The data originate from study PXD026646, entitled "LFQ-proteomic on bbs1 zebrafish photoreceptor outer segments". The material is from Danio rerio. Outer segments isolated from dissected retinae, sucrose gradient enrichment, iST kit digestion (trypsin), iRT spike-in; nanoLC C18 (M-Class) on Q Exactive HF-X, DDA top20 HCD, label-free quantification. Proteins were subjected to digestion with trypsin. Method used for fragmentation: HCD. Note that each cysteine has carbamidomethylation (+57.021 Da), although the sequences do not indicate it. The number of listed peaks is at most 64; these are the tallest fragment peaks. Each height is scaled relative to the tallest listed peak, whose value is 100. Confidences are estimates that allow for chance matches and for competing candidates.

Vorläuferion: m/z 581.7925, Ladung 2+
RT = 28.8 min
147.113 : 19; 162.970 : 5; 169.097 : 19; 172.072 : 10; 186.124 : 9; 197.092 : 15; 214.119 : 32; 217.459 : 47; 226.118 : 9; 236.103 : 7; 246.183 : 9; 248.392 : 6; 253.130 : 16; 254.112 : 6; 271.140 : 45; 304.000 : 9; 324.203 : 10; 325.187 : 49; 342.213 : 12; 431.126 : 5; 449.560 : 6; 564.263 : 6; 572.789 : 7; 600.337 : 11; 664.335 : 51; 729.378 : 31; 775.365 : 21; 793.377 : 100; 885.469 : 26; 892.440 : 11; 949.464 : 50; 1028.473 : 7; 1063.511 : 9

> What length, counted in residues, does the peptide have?
11 residues in total.

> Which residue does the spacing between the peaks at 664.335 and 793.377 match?
The spacing of 129.042 matches glutamate (E), whose residue mass is 129.043.

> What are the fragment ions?
147.113 is y1+, 246.183 is y2+, 664.335 is y6+, 793.377 is y7+, 892.440 is y8+, 949.464 is y9+, 1063.511 is y10+, 214.119 is b2+, 271.140 is b3+, 600.337 is y6-CH4SO+, 729.378 is y7-CH4SO+, 775.365 is y7-H2O+, 885.469 is y9-CH4SO+, 197.092 is b2-NH3+, 253.130 is b3-H2O+, 254.112 is b3-NH3+, 186.124 is a2+, 572.789 is parent-H2O++, 172.072 is int. NG

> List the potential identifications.
VNGVEGM[Oxidation]DVVK (confident, 99%)

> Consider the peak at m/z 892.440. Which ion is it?
m/z 892.440: y8+, the last 8 residues (VEGMDVVK), charge 1+.

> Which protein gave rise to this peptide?
hexokinase (hk1, Q7ZUM3), residues 177 to 187.